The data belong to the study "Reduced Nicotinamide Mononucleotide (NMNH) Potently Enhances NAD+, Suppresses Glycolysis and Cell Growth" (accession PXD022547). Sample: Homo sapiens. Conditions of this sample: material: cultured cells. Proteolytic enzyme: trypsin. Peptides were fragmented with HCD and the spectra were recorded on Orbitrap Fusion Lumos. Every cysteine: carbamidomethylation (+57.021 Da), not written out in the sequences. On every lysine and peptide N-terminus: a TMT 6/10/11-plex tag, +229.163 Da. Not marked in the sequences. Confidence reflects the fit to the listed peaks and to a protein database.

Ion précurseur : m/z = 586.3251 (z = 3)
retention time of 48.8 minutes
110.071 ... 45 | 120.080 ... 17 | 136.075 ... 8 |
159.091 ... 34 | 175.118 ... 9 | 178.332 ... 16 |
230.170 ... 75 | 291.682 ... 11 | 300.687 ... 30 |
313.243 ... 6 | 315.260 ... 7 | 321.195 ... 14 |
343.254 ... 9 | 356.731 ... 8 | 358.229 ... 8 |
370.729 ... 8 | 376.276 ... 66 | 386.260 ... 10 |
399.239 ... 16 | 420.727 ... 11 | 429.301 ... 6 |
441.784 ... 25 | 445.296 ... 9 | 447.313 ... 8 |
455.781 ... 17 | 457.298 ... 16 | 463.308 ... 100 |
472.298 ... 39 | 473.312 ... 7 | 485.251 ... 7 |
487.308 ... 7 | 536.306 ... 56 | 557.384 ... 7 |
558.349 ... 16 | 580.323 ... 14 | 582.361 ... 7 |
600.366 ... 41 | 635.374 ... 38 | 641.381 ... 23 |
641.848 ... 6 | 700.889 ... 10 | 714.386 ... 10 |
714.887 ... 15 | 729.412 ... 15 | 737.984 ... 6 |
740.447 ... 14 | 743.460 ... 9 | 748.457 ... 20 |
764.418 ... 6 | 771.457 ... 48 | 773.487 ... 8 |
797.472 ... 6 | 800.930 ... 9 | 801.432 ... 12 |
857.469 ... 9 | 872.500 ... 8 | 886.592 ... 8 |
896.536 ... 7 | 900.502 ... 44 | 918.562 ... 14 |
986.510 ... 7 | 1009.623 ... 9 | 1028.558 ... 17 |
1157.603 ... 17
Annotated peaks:
110.071  immonium H
159.091  immonium W
230.170  tag ion
291.682  y3-H2O^2
300.687  y3^2
315.260  a1
343.254  b1
376.276  y1
420.727  y5-NH3^2
445.296  y2-H2O
463.308  y2
472.298  b2
485.251  y6-NH3^2
557.384  a3
580.323  precursor-H2O^3
582.361  y3-H2O
600.366  y3
729.412  y4
743.460  a4
771.457  b4
857.469  y5
900.502  b5
986.510  y6
1028.558  b6
1157.603  b7
ID: IELWEQEHSK
Reliability: very strong, 99%
Lower-ranked matches: none
PTMs: only the fixed ones
Chemical formula: C74[13C]8H127N17[15N]2O23
Error: -1.5 ppm
Matched intensity: 57%
Backbone bonds with an ion: 8 of 9
From protein: Protein regulator of cytokinesis 1 (PRC1, O43663)
Position in protein: 410-419
Neutral mass: 1755.953 Da
Residues whose order the peaks leave open: L3-W4